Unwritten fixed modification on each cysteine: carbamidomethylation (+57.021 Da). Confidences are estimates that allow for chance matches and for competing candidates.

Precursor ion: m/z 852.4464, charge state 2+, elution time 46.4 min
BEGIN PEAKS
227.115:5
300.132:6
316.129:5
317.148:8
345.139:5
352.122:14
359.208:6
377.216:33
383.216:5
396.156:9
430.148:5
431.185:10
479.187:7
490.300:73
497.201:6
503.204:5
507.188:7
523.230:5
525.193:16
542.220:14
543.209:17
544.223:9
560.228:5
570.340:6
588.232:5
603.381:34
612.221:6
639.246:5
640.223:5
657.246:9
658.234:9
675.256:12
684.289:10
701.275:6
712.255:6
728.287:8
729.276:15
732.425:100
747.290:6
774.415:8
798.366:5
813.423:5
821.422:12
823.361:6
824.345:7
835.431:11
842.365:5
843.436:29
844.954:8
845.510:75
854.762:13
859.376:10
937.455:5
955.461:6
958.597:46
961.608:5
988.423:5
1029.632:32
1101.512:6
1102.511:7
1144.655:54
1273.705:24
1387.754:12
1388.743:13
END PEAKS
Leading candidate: GTGTNEDALIEILTTR
Match confidence: confident
Modified residues: none
Formula: C71H122N20O28
Mass error: +2.6 ppm
Explained intensity: 71%
Bonds covered: 10 of 15
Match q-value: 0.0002
Protein: Annexin A3 (ANXA3, A0AC11B6B5)
Protein positions: 105-120
Protein's organism: Ovis aries
Annotated peaks:
317.148  b4
345.139  internal TNE
359.208  y3-H2O
377.216  y3
431.185  b5
490.300  y4
542.220  b6-H2O
543.209  b6-NH3
560.228  b6
603.381  y5
657.246  b7-H2O
658.234  b7-NH3
675.256  b7
728.287  b8-H2O
729.276  b8-NH3
732.425  y6
842.365  b9-NH3
843.436  prec-H2O++
845.510  y7
859.376  b9
958.597  y8
1029.632  y9
1101.512  b11
1102.511  b11 isotope
1144.655  y10
1273.705  y11
1387.754  y12

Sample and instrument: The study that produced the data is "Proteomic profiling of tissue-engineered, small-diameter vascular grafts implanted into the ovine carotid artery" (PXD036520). The origin of the sample is Ovis aries. Enzymatic digestion was performed using trypsin. Instrument = timsTOF Pro.